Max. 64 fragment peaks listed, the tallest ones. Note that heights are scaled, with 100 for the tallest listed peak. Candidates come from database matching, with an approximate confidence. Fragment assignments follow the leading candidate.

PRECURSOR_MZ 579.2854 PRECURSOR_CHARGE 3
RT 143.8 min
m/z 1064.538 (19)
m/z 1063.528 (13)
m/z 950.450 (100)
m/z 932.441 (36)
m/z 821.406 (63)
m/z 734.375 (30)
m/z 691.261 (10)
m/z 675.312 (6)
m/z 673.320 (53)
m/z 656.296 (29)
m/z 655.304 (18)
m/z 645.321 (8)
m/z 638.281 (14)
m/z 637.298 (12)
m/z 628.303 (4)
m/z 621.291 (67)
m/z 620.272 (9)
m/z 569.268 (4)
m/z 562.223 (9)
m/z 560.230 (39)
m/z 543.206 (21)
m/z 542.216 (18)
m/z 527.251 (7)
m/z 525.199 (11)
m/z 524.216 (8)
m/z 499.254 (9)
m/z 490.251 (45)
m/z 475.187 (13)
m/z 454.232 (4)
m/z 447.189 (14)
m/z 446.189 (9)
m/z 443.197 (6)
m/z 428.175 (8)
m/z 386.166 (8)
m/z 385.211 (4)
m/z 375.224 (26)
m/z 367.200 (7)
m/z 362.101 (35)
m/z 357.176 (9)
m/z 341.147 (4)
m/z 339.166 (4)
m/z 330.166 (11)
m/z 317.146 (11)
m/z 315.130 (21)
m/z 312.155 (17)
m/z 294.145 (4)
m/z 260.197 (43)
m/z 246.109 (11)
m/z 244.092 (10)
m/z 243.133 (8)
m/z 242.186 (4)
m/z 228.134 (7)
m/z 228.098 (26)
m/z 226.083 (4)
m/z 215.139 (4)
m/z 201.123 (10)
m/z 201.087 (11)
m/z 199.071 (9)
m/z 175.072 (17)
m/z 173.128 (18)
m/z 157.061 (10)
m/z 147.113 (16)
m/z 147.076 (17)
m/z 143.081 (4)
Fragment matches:
mz,ion
147.113,y(1)
260.197,y(2)
375.224,y(3)
490.251,y(4)
621.291,y(5)
734.375,y(6)
821.406,y(7)
950.450,y(8)
1063.528,y(9)
175.072,b(2)
246.109,b(3)
317.146,b(4)
446.189,b(5)
560.230,b(6)
673.320,b(7)
242.186,y(2)-18
932.441,y(8)-18
157.061,b(2)-18
228.098,b(3)-18
428.175,b(5)-18
542.216,b(6)-18
543.206,b(6)-17
655.304,b(7)-18
147.076,a(2)
645.321,a(7)
143.081,internal-AA
173.128,internal-SL-28
201.087,internal-AE
201.123,internal-SL
215.139,internal-IE-28
226.083,internal-EN-18
228.134,internal-NL
243.133,internal-IE
244.092,internal-EN
312.155,internal-IES-18
315.130,internal-AEN
330.166,internal-IES
339.166,internal-ENL-18
357.176,internal-ENL
362.101,internal-MDD
386.166,internal-AAEN
447.189,internal-SLMD
475.187,internal-LMDD
Leading candidate: SSAAENLIESLMDDLK
Confidence: 99%
Theoretical neutral mass: 1734.8346 Da | Share of listed intensity explained: 83% | Bonds covered: 14 of 15 | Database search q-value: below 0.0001 | Precursor neutral mass: 1734.834 Da | Order not fixed by the main ion series: none

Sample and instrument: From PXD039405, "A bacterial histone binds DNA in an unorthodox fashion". Experimental condition: organism: Bdellovibrio bacteriovorus; material: cells; extract: whole cell extract; method: Q Exactive, HCD, 120 min gradient. The protease used was trypsin. Fragment ions were generated by HCD.